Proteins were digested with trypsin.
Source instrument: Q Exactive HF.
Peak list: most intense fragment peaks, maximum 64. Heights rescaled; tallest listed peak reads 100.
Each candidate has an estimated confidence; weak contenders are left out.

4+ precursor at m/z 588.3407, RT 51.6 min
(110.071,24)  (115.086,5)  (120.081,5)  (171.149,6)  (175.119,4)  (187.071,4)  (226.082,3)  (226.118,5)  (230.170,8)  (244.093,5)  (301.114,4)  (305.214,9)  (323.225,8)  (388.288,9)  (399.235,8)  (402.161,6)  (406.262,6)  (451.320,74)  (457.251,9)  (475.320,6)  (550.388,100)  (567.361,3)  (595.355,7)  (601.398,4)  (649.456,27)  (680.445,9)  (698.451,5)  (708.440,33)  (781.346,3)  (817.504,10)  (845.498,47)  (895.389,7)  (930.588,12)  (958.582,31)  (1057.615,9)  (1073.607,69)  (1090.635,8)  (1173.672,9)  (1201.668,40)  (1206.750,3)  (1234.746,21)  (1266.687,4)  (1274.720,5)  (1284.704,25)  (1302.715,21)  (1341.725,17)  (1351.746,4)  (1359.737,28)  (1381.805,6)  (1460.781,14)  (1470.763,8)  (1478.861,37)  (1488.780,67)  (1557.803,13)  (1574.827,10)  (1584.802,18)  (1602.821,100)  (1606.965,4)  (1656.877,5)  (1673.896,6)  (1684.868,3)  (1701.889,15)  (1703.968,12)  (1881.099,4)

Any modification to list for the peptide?
Yes. Modification list: a TMTpro tag on K18.

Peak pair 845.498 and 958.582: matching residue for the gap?
Peak-to-peak difference 113.084; matches leucine or isoleucine (L/I), residue mass 113.084.

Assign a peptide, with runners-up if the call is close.
1. LERPVIHIDQTGENVVVK(tmtpro), 99%

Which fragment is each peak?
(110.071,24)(immonium H)  (115.086,5)(unassigned)  (120.081,5)(unassigned)  (171.149,6)(unassigned)  (175.119,4)(unassigned)  (187.071,4)(int GE)  (226.082,3)(unassigned)  (226.118,5)(unassigned)  (230.170,8)(unassigned)  (244.093,5)(int DQ)  (301.114,4)(int GEN)  (305.214,9)(whole tag)  (323.225,8)(unassigned)  (388.288,9)(unassigned)  (399.235,8)(b3+)  (402.161,6)(int DQTG)  (406.262,6)(unassigned)  (451.320,74)(y1+)  (457.251,9)(unassigned)  (475.320,6)(unassigned)  (550.388,100)(y2+)  (567.361,3)(a5+)  (595.355,7)(b5+)  (601.398,4)(unassigned)  (649.456,27)(y3+)  (680.445,9)(a6+)  (698.451,5)(unassigned)  (708.440,33)(b6+)  (781.346,3)(unassigned)  (817.504,10)(a7+)  (845.498,47)(b7+)  (895.389,7)(unassigned)  (930.588,12)(a8+)  (958.582,31)(b8+)  (1057.615,9)(unassigned)  (1073.607,69)(b9+)  (1090.635,8)(unassigned)  (1173.672,9)(a10+)  (1201.668,40)(b10+)  (1206.750,3)(unassigned)  (1234.746,21)(unassigned)  (1266.687,4)(unassigned)  (1274.720,5)(a11+)  (1284.704,25)(b11-H2O+)  (1302.715,21)(b11+)  (1341.725,17)(b12-H2O+)  (1351.746,4)(unassigned)  (1359.737,28)(b12+)  (1381.805,6)(unassigned)  (1460.781,14)(a13+)  (1470.763,8)(b13-H2O+)  (1478.861,37)(unassigned)  (1488.780,67)(b13+)  (1557.803,13)(unassigned)  (1574.827,10)(a14+)  (1584.802,18)(b14-H2O+)  (1602.821,100)(b14+)  (1606.965,4)(unassigned)  (1656.877,5)(unassigned)  (1673.896,6)(a15+)  (1684.868,3)(b15-NH3+)  (1701.889,15)(b15+)  (1703.968,12)(unassigned)  (1881.099,4)(unassigned)